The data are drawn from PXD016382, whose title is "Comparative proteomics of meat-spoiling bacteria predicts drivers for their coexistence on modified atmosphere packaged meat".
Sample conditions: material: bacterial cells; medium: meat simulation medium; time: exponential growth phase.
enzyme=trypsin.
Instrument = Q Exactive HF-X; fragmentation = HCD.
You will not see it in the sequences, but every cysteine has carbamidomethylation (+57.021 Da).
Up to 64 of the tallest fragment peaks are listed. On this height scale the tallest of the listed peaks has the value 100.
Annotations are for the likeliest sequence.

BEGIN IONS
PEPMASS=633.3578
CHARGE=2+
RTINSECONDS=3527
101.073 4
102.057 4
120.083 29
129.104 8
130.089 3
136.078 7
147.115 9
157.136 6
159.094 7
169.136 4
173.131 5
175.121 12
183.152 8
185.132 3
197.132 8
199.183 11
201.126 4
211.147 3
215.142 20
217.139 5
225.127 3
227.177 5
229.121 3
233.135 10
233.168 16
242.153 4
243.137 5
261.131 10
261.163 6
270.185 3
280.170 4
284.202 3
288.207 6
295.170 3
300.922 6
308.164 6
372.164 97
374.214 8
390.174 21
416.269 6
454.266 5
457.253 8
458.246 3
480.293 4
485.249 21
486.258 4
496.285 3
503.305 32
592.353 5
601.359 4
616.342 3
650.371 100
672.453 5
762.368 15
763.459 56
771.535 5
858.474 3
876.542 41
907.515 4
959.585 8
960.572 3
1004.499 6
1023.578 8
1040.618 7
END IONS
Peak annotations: 175.121 -> y1, 288.207 -> y2, 416.269 -> y3, 503.305 -> y4, 650.371 -> y5, 763.459 -> y6, 876.542 -> y7, 1023.578 -> y8, 243.137 -> b2, 390.174 -> b3, 616.342 -> b5, 959.585 -> y8-CH4SO, 225.127 -> b2-H2O, 372.164 -> b3-H2O, 485.249 -> b4-H2O, 102.057 -> a1, 215.142 -> a2, 601.359 -> prec-CH4SO²⁺, 199.183 -> int LL-CO, 227.177 -> int LL, 233.135 -> int LM[Oxidation]-CO, 233.168 -> int LF-CO, 242.153 -> int QL, 261.131 -> int LM[Oxidation], 261.163 -> int LF, 374.214 -> int LM[Oxidation]L, 101.073 -> imm Q, 120.083 -> imm F
Putative peptide: ELM[Oxidation]LLFSQLR (0.99)
Modifications: oxidation on M3; Mass error: +12.7 ppm; Intensity explained: 74%; Source protein: Putative motility gene repressor MogR (BTBSAS_40082, A0A1D2LUA1); Species: Brochothrix thermosphacta; Precursor neutral mass: 1264.701 Da; Residues whose order the peaks leave open: E1-L2